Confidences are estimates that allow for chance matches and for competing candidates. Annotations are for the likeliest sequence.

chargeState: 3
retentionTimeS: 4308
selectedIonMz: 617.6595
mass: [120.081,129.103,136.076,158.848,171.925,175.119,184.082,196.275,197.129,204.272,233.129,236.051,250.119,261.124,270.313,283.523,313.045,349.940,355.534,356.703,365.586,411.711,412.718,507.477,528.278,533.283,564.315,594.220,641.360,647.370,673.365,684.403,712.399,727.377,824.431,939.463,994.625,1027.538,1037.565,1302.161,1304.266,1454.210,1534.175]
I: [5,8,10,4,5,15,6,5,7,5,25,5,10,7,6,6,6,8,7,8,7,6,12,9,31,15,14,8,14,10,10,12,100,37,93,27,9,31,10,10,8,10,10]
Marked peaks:
y1 +R: 175.119
y4 +FIE: 564.315
y5 +Y: 727.377
y6 +P: 824.431
y6 2+: 412.718
y7 +D: 939.463
b4: 528.278
b5 +I: 641.360
b6 +A: 712.399
b6 2+: 356.703
b9 +LSD: 1027.538
a6: 684.403
int. PY-CO: 233.129
int. PY: 261.124
imm. F: 120.081
imm. Y: 136.076
Peptide call: RLEEIALSDPYFIER 99%
Molecular formula: C84H131N21O26 | Theoretical neutral mass: 1849.9574 Da | Error: -0.4 ppm | Explained intensity: 68% | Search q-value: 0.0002 | Source protein: Citrate synthase (THSYN_12620, A0A2K8U803) | Observed mass: 1849.957 Da | Order taken from the database: R1-E4, L7-S8, F12-E14

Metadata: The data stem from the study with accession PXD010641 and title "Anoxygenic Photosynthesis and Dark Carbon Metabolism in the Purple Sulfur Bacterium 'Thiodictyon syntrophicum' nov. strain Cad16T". The biological source of the sample is Candidatus Thiodictyon syntrophicum str. Cad16. Purple sulfur bacterium str. Cad16T cultures were incubated in dialysis bags in the Lake Cadagno chemocline for three months. Samples were taken during day (light) and night (dark) to compare the proteome by label-free quantitative proteomics. Sample details: strain: Cad16T; genome: GCA_002813775.1; material: cells from in situ dialysis bag culture; medium: autotrophic Pfennig's medium II; setting: Lake Cadagno chemocline, in situ. Proteolysis: trypsin. Acquired on Q Exactive with HCD.